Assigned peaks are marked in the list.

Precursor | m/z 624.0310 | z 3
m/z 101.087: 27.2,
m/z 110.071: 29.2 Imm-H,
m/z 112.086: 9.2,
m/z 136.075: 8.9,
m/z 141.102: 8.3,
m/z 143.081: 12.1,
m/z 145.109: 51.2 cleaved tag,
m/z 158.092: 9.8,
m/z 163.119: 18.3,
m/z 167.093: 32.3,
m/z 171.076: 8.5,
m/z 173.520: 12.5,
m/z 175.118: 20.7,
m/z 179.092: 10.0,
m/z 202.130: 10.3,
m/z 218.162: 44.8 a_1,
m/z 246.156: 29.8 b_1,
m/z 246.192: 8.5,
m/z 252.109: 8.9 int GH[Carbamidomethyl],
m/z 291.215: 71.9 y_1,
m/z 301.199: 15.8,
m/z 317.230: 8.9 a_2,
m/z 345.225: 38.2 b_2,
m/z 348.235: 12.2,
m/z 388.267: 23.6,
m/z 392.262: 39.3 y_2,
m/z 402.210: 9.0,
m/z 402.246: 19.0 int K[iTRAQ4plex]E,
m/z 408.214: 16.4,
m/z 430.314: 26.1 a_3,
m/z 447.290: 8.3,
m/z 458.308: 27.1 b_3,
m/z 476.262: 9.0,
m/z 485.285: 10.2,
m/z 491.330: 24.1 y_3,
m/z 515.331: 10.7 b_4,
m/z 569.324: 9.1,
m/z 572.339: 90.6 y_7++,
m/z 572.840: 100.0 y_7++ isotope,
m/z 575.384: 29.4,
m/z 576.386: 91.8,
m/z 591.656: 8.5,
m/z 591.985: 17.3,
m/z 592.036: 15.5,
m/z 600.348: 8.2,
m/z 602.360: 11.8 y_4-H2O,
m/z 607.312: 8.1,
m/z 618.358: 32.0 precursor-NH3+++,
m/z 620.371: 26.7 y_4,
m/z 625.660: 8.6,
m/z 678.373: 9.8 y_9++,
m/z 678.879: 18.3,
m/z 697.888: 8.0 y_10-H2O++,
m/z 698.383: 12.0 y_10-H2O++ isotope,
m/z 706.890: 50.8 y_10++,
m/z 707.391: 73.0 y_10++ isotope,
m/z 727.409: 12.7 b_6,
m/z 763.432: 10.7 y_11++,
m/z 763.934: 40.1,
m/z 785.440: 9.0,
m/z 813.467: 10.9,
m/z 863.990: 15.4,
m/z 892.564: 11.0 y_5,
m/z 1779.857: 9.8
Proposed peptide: [iTRAQ4plex]-TVIGPDGH[Carbamidomethyl]K[iTRAQ4plex]EVTK[iTRAQ4plex]
How sure: 0.75

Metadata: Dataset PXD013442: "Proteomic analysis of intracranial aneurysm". The sample was taken from Homo sapiens. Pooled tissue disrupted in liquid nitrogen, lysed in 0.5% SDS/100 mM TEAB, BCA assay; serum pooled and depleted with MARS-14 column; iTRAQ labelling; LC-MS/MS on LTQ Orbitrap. Digested with trypsin. The spectra come from LTQ Orbitrap, and fragmentation was by HCD.